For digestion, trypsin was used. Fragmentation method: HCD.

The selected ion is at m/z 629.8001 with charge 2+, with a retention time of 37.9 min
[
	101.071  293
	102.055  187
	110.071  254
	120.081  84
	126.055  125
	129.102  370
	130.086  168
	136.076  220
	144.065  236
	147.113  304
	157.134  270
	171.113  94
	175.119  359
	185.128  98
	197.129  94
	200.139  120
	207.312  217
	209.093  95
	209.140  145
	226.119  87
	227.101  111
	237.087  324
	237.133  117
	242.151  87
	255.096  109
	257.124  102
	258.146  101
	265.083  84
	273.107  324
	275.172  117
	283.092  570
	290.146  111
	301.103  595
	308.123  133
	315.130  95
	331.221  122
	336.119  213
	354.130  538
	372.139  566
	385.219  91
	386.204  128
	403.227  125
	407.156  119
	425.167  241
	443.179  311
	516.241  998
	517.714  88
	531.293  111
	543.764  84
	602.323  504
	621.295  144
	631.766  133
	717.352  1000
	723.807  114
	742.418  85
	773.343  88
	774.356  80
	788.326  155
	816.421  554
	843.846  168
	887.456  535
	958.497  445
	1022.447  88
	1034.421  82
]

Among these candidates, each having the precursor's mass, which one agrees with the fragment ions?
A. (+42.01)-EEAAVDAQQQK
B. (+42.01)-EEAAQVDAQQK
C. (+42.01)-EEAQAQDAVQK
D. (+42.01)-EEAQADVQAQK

(+42.01)-EEAAVDAQQQK (A).

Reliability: 99%
Annotated peaks: 101.07 Imm-Q; 102.06 Imm-E; 129.10 y1-H2O+; 130.09 y1-NH3+; 144.07 a1+; 147.11 y1+; 171.11 int AV; 242.15 int AAV; 257.12 int QQ; 258.15 y2-NH3+; 273.11 a2+; 275.17 y2+; 283.09 b2-H2O+; 301.10 b2+; 315.13 int DAQ; 354.13 b3-H2O+; 372.14 b3+; 385.22 y3-H2O+; 386.20 y3-NH3+; 403.23 y3+; 425.17 b4-H2O+; 443.18 b4+; 531.29 y4+; 602.32 y5+; 717.35 y6+; 816.42 y7+; 887.46 y8+; 958.50 y9+